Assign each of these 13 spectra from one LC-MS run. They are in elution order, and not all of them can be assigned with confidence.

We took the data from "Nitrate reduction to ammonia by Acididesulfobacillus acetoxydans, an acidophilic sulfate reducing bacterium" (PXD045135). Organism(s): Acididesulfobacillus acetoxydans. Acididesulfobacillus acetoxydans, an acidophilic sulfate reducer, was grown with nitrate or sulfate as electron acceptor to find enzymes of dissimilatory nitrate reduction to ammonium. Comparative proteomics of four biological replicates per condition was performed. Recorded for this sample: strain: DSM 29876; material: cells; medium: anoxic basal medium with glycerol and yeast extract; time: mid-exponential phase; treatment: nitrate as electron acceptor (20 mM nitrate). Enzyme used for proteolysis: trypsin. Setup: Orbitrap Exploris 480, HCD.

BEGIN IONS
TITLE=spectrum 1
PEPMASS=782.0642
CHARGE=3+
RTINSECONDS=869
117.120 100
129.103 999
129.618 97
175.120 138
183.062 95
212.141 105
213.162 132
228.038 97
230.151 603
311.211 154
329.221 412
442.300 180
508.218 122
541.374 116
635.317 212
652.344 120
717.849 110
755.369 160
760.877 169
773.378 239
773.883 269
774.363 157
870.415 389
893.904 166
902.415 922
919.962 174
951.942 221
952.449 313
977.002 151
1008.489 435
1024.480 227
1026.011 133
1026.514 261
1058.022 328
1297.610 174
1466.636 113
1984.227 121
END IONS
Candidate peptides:
1. TKVIVPDSAHGTNPATAAM(ox)AGYR (prob. 90%)
Formula: C100H162N30O33S | Neutral mass: 2343.171 Da
Marked peaks:
mz,ion
175.120,y1
212.141,b2-18
213.162,internal VI
230.151,b2
311.211,b3-18
329.221,b3
442.300,b4
508.218,internal PDSAH
541.374,b5
652.344,b13-17^2+
870.415,y18-64^2+
893.904,y18-17^2+
902.415,y18^2+
951.942,y19^2+
952.449,y19^2+ isotope
1008.489,y20^2+
1024.480,y10
1058.022,y21^2+

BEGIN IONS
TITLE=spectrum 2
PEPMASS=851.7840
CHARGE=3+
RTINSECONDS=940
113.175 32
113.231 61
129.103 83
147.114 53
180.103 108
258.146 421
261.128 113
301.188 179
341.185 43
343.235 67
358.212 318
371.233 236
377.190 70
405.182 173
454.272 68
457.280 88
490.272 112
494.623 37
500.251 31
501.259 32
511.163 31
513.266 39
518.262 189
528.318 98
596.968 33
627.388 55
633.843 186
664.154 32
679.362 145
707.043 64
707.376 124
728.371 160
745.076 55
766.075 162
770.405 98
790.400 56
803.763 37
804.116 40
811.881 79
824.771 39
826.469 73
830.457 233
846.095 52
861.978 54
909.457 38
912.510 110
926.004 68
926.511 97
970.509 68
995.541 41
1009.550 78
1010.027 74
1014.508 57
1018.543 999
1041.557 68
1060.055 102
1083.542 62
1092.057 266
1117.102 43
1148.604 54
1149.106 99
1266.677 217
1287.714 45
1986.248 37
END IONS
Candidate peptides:
1. SGIIM(ox)PDTAKEKPQEGEVVAVGPGK (prob. 99%)
Formula: C110H185N29O38S | Neutral mass: 2552.330 Da
Marked peaks:
mz,ion
129.103,y1-18
147.114,y1
258.146,b3
261.128,internal IM(ox)
301.188,y3
341.185,y4-17
343.235,a4
358.212,y4
371.233,b4
454.272,b5-64
457.280,y5
490.272,a5
500.251,b5-18
518.262,b5
528.318,y6
627.388,y7
633.843,y13^2+
766.075,y22^3+
803.763,y23^3+
826.469,y16^2+
830.457,precursor-64^3+
861.978,y17^2+
912.510,y10
1009.550,y20-18^2+
1010.027,y20-17^2+
1018.543,y20^2+
1041.557,y11
1060.055,y21-64^2+
1083.542,y21-17^2+
1092.057,y21^2+
1148.604,y22^2+
1149.106,y22^2+ isotope
1266.677,y13

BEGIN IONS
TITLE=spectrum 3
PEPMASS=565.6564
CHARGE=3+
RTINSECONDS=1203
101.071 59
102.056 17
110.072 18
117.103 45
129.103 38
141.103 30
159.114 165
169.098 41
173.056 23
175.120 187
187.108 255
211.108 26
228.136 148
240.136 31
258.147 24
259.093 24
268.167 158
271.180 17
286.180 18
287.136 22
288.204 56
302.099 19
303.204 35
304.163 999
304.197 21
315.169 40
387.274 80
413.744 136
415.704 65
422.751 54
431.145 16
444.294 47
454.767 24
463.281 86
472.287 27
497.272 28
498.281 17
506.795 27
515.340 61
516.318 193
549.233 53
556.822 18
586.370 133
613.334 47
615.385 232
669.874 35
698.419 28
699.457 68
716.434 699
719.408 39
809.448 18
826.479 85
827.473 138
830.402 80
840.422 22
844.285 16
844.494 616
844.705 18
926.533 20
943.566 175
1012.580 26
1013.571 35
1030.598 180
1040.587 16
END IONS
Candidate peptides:
1. GSIVIGTVKGDVHDLGK (prob. 90%)
Formula: C74H127N21O24 | Neutral mass: 1693.947 Da
Marked peaks:
mz,ion
110.072,immonium H
129.103,y1-18
159.114,y3^2+
187.108,y2-17
240.136,b3-18
258.147,b3
613.334,y12^2+
669.874,y13^2+
719.408,y14^2+
840.422,y8
Probably mixed in: VSVQTVEVIR, 2+, precursor 565.33. Ions: y1 175.120, b3 286.180, y2 288.204, y3 387.274, y4 516.318, y5 615.385, y6 716.434, y7 844.494, y8 943.566, y9 1030.598

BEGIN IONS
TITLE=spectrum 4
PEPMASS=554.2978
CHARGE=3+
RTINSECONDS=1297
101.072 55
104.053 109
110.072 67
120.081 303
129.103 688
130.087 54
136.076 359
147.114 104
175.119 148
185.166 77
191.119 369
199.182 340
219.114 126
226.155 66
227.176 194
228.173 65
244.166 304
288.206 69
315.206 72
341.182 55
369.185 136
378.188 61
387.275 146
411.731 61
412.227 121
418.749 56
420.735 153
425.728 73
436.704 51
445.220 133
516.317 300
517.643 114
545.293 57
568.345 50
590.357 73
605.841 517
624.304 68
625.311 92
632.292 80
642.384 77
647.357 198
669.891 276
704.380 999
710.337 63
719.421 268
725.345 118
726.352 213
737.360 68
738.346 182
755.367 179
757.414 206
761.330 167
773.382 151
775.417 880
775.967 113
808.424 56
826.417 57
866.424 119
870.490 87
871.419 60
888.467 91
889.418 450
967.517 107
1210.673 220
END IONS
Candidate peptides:
1. QATKDAGTIAGMEVLR (prob. 99%)
Formula: C69H121N21O24S | Neutral mass: 1659.872 Da
Marked peaks:
mz,ion
101.072,a1
104.053,immonium M
175.119,y1
288.206,y2
378.188,b8-18^2+
387.275,y3
516.317,y4
647.357,y5
704.380,y6
755.367,b8-18
773.382,b8
775.417,y7
870.490,y8-18

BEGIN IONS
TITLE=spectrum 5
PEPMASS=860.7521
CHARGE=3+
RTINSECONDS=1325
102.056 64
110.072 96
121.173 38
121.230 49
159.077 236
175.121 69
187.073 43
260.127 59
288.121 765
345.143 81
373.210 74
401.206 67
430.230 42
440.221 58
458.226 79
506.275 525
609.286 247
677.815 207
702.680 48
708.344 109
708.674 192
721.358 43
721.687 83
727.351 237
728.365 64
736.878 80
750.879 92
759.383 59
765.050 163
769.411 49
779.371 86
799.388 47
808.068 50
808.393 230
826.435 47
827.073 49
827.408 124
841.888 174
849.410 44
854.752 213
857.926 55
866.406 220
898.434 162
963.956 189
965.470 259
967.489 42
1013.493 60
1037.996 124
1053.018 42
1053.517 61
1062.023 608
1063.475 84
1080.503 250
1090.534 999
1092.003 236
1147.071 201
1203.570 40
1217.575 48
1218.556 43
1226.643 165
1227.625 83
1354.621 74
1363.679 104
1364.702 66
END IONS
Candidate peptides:
1. TGEIGPVMLGRDHHDVSGTDSPFR (prob. 99%)
Formula: C109H170N34O37S | Neutral mass: 2579.234 Da
Marked peaks:
mz,ion
102.056,immonium E
110.072,immonium H
159.077,b2
175.121,y1
187.073,internal GE
260.127,a3
288.121,b3
373.210,a4
401.206,b4
430.230,a5
440.221,b5-18
458.226,b5
506.275,y4
609.286,y11^2+
677.815,y12^2+
750.879,b14^2+
765.050,y21^3+
779.371,y7
799.388,b15-18^2+
808.068,y22^3+
808.393,b15^2+
827.073,y23^3+
827.408,y23^3+ isotope
841.888,y15^2+
849.410,b16-17^2+
854.752,precursor-18^3+
857.926,b16^2+
866.406,y8
898.434,y16^2+
963.956,y17^2+
965.470,y9
1013.493,y18^2+
1037.996,b20^2+
1053.018,y19-18^2+
1053.517,y19-18^2+ isotope
1062.023,y19^2+
1063.475,y10-17
1080.503,y10
1090.534,y20^2+
1147.071,y21^2+
1203.570,b23^2+
1217.575,y11
1226.643,b12
1354.621,y12
1363.679,b13

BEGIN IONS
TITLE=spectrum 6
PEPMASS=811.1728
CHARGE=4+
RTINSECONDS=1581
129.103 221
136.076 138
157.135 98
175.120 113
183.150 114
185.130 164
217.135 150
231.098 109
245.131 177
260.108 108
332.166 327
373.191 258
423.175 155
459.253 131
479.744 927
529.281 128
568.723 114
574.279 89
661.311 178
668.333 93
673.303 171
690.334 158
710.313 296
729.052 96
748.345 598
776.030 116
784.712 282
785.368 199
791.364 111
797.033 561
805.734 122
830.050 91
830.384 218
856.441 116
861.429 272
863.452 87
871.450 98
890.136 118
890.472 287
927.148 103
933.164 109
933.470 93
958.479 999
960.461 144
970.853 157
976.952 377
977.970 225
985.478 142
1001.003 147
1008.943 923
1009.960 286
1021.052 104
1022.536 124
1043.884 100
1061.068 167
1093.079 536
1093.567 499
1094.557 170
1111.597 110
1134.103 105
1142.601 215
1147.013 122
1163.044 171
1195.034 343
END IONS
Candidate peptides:
1. LAM(ox)IETLDNGKPIRETTGIDVPLSSDHFR (prob. 90%)
Formula: C140H229N39O47S | Neutral mass: 3240.662 Da
Marked peaks:
mz,ion
157.135,a2
175.120,y1
185.130,b2
332.166,b3
459.253,y3
479.744,y8^2+
529.281,y9^2+
574.279,y4
661.311,y5
729.052,b20^3+
748.345,y6
856.441,y23^3+
861.429,y7
890.136,b25^3+
890.472,b25^3+ isotope
933.164,y25^3+
958.479,y8
970.853,y26^3+
1093.079,b20^2+
1134.103,b21-17^2+
1142.601,b21^2+

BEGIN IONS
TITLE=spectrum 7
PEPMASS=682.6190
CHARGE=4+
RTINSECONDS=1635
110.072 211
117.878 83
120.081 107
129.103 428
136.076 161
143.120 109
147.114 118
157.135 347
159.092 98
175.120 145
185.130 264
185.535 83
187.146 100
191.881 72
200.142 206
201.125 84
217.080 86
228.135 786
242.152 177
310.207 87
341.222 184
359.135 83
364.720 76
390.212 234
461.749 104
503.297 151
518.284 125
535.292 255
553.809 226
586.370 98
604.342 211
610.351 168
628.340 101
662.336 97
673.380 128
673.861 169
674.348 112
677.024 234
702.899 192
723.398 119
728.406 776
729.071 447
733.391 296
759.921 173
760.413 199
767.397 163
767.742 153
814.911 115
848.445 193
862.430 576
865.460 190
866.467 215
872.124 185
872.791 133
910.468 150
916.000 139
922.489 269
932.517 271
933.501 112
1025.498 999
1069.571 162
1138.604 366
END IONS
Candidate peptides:
1. IAGWDPEKVNVNGGAIALGHPIGASGAR (prob. 99%)
Formula: C120H191N37O36 | Neutral mass: 2726.447 Da
Marked peaks:
mz,ion
110.072,immonium H
157.135,a2
159.092,immonium W
175.120,y1
185.130,b2
242.152,b3
359.135,internal GWD
390.212,y4
461.749,y10^2+
518.284,y11^2+
553.809,y12^2+
610.351,y13^2+
662.336,b12^2+
702.899,y16^2+
728.406,y8
729.071,y23^3+
759.921,y17^2+
767.397,y24^3+
848.445,y26^3+
865.460,y9
866.467,y19^2+
872.124,y27^3+
916.000,y20^2+
922.489,y10

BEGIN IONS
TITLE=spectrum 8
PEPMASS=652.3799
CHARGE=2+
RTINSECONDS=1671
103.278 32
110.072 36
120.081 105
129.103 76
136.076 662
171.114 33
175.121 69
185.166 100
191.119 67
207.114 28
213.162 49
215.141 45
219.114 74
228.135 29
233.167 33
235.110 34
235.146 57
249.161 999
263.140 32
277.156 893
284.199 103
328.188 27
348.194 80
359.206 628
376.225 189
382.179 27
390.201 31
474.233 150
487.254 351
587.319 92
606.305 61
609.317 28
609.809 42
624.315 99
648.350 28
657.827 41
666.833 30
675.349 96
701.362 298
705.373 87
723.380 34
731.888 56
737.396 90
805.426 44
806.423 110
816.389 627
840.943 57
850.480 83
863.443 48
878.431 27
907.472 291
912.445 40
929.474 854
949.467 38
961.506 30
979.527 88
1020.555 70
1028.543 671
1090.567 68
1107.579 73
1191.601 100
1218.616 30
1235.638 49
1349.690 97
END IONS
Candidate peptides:
1. LGLITTGGTIAMR (prob. 90%)
Formula: C56H102N16O17S | Neutral mass: 1302.745 Da
Marked peaks:
mz,ion
171.114,b2
175.121,y1
284.199,b3
587.319,y12-17^2+
648.350,y6
705.373,y7
806.423,y8
907.472,y9
1020.555,y10
Probably mixed in: LYAFINQQEILHPNEK, 3+, precursor 653.01. Ions: b2 277.156, b3 348.194, y3 390.201, y4 487.254, y5 624.315, y6 737.396, y7 850.480, y8 979.527, y9 1107.579, y10 1235.638, y11 1349.690

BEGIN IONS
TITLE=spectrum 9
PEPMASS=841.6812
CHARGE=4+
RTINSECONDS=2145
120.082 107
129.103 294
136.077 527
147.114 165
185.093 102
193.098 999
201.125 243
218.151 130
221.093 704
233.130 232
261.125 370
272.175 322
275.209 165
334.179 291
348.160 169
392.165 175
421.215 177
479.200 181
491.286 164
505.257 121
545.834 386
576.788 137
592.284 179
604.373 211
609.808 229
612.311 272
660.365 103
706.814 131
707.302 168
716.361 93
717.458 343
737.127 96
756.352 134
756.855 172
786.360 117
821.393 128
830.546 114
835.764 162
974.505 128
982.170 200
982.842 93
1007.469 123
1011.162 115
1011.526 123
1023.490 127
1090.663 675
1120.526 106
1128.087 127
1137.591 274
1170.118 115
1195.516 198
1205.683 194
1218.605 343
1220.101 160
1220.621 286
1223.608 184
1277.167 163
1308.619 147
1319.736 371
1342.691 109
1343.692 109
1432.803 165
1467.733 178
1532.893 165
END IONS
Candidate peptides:
1. GYISPYM(ox)ITDTDKMEAVLNDPYILITDKK (prob. 45%)
2. GYISPYMITDTDKM(ox)EAVLNDPYILITDKK (prob. 45%)
Neutral mass: 3362.696 Da
Marked peaks, taking the likeliest candidate:
mz,ion
129.103,y1-18
136.077,immonium Y
147.114,y1
185.093,internal SP
193.098,a2
201.125,internal IS
221.093,b2
233.130,internal PY-28
261.125,internal PY
275.209,y2
334.179,b3
348.160,internal SPY
421.215,b4
491.286,y4
545.834,y9^2+
604.373,y5
660.365,y11^2+
717.458,y6
830.546,y7
1090.663,y9
1205.683,y10
1319.736,y11
1432.803,y12

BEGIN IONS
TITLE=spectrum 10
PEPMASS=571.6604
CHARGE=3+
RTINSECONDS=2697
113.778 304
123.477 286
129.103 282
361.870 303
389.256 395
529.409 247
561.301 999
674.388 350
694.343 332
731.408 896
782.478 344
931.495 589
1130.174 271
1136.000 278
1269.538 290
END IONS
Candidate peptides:
1. SAVGIGALLAEGIGDTIR (prob. 90%)
Formula: C74H129N21O25 | Neutral mass: 1711.959 Da
Marked peaks:
mz,ion
389.256,y3
561.301,y5
674.388,y6
731.408,y7
782.478,b9
931.495,y9

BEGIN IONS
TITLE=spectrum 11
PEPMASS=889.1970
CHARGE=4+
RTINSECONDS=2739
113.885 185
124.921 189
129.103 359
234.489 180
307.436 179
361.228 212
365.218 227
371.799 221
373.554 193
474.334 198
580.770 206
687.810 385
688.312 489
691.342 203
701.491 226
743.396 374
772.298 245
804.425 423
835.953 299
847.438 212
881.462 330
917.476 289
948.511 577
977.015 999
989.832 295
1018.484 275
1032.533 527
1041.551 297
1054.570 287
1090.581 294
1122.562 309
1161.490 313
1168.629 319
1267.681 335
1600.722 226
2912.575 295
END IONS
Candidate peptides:
1. AGLFDVSHM(ox)GEVDVQGPEALAFVNHLITNDVSR (prob. 90%)
Formula: C155H241N43O51S | Neutral mass: 3552.759 Da
Marked peaks:
mz,ion
687.810,b13^2+
688.312,b13^2+ isotope
691.342,y6
743.396,y13^2+
804.425,y7
948.511,y17^2+
977.015,y18^2+
1032.533,y19-17^2+
1054.570,y9
1090.581,y20^2+
1267.681,y11

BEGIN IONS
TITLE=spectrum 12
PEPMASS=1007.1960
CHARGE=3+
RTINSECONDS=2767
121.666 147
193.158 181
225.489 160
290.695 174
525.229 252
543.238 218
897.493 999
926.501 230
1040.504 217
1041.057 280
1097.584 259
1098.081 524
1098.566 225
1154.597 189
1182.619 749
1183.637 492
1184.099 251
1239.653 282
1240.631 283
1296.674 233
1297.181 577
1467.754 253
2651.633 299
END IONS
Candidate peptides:
1. EGLQDLGINLDELLRQEADPGLGNGGLGR (prob. 60%)
Neutral mass: 3018.566 Da
Marked peaks:
mz,ion
525.229,b5-18
543.238,b5
897.493,y10
926.501,y18^2+
1097.584,y21^2+
1098.081,y21^2+ isotope
1182.619,y23^2+
1296.674,y25^2+
1297.181,y25^2+ isotope

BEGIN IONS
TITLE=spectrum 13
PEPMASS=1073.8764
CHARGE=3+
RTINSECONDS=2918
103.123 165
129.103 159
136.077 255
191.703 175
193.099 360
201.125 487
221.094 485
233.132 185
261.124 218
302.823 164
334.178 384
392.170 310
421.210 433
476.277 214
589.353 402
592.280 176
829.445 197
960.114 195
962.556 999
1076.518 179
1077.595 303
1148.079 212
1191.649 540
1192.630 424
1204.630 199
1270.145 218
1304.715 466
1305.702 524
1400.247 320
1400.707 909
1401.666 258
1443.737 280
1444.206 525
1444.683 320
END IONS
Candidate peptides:
1. GYISPYMITDTDKMEAVLNDPYILITDK (prob. 90%)
Formula: C145H227N31O47S2 | Neutral mass: 3218.607 Da
Marked peaks:
mz,ion
129.103,y1-18
136.077,immonium Y
193.099,a2
201.125,internal IS
221.094,b2
233.132,internal PY-28
261.124,internal PY
334.178,b3
421.210,b4
476.277,y4
589.353,y5
962.556,y8
1077.595,y9
1148.079,y20^2+
1191.649,y10
1204.630,y21^2+
1270.145,y22^2+
1304.715,y11
1443.737,y25^2+